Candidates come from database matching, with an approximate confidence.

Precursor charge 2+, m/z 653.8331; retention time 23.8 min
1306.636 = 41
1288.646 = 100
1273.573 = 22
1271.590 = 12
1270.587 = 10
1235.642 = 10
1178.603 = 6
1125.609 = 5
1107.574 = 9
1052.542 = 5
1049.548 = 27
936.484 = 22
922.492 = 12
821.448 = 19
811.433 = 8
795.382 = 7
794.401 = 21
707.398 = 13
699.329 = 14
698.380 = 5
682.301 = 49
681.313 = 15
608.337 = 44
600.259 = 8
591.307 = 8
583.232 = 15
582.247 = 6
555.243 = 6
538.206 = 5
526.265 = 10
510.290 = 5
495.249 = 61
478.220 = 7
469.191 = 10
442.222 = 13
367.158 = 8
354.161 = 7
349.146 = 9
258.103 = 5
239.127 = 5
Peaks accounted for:
367.158,y3 +QGY
495.249,y4 +K
608.337,y5 +I
707.398,y6 +V
821.448,y7 +N
936.484,y8 +D
1049.548,y9 +L
1178.603,y10 +E
258.103,b2 +QE
600.259,b5 +LDN
699.329,b6 +V
1125.609,b10
349.146,y3-H2O
478.220,y4-NH3
591.307,y5-NH3
354.161,b3-NH3
469.191,b4-NH3
582.247,b5-H2O
583.232,b5-NH3
681.313,b6-H2O
682.301,b6-NH3
794.401,b7-H2O
795.382,b7-NH3
922.492,b8-H2O
526.265,b9-NH3++
1107.574,b10-H2O
442.222,int. LDNV
ID: QELDNVIKQGY - 99%
Elemental formula: C57H91N15O20
Theoretical neutral mass: 1305.6565 Da
Precursor error: -3.7 ppm
Bond coverage: 9 of 10
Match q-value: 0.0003
Organism: Homo sapiens
Neutral mass: 1305.652 Da
Order not shown by the fragments: Q9-G10

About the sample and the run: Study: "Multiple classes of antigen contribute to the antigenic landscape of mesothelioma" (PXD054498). The analysed material came from Homo sapiens. Sample details: material: pleural effusion cells; clinical group: epithelioid malignant pleural mesothelioma; extract: HLA class I peptides (W6/32 immunoprecipitation). No protease digestion was performed before the peptides were measured. The measurements were made on Bruker Daltonics timsTOF series.